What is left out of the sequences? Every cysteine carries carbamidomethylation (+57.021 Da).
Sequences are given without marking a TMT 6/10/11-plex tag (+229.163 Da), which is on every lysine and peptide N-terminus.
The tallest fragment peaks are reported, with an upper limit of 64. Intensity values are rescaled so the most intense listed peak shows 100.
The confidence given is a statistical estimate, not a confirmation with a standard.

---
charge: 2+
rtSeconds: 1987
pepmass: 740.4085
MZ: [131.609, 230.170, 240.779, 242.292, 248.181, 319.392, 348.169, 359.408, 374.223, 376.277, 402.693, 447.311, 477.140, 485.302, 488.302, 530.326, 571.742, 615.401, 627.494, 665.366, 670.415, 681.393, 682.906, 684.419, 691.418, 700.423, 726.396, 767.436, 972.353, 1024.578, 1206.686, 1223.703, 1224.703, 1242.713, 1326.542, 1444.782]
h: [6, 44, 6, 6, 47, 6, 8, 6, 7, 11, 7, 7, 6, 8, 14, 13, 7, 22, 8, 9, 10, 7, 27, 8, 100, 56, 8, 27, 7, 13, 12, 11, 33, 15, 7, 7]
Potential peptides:
  GSRPAS[Phospho]PAAK	high, 99%
Mods: phosphorylation on S6; Precursor mass error: +0.8 ppm; Share of listed intensity explained: 41%; Bond coverage: 5 of 9; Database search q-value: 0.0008; Protein: KAT8 regulatory NSL complex subunit 3 (KANSL3, Q9P2N6); Organism: Homo sapiens; Stretches of unproven order: G1-S2, P4-S6, P7-A8
Explained peaks: 376.277 [y1+], 447.311 [y2+], 615.401 [y4+], 374.223 [b2+], 530.326 [b3+], 684.419 [y5-H3PO4+], 681.393 [b5-NH3+], 767.436 [b6-H3PO4+], 691.418 [p-H3PO4++], 230.170 [tag ion]

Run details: Sample species: Homo sapiens. Conditions of this sample: material: biliary tract cancer cells; strain: KKU-213; time: 30 min; extract: Fe(III)-IMAC phosphopeptide enrichment. Protein cleavage by trypsin. Acquisition was done on Q Exactive.